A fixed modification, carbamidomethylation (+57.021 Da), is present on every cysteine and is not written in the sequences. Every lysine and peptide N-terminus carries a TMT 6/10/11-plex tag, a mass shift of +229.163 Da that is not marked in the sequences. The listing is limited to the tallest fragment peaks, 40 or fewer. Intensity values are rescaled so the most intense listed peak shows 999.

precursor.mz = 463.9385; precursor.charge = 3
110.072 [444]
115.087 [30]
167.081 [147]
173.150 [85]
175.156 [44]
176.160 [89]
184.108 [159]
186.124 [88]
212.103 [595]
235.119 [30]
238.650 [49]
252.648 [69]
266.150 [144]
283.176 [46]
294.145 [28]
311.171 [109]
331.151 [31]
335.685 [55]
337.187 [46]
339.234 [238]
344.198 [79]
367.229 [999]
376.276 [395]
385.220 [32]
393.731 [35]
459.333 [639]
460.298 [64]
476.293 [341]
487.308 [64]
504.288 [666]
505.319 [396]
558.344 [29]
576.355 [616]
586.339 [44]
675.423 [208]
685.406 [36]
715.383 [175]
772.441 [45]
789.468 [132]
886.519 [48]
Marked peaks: 376.276 = y1; 505.319 = y2; 576.355 = y3; 675.423 = y4; 789.468 = y5; 886.519 = y6; 367.229 = b1; 504.288 = b2; 252.648 = b2^2; 715.383 = b4; 487.308 = y2-H2O; 558.344 = y3-H2O; 772.441 = y5-NH3; 339.234 = a1; 476.293 = a2; 184.108 = int. PN-CO; 212.103 = int. PN; 235.119 = int. HP; 311.171 = int. PNV; 110.072 = imm H
Candidate peptides:
1) HHPNVAEK [0.99]
PTMs: only the fixed ones | Elemental formula: C56[13C]8H102N16[15N]2O16 | Calculated monoisotopic mass: 1388.7930 Da | Mass error: +0.5 ppm | Explained intensity: 76% | Cleavage: one end was not made by the enzyme | Residues the ladder does not order: none

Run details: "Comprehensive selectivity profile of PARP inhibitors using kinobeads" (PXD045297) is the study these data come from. Sample from Homo sapiens. Recorded for this sample: material: lysate mix of HEK293, K-562, HepG2 cells and placenta; method: kinobeads pull-down, TMT labelled. Proteolysis: trypsin.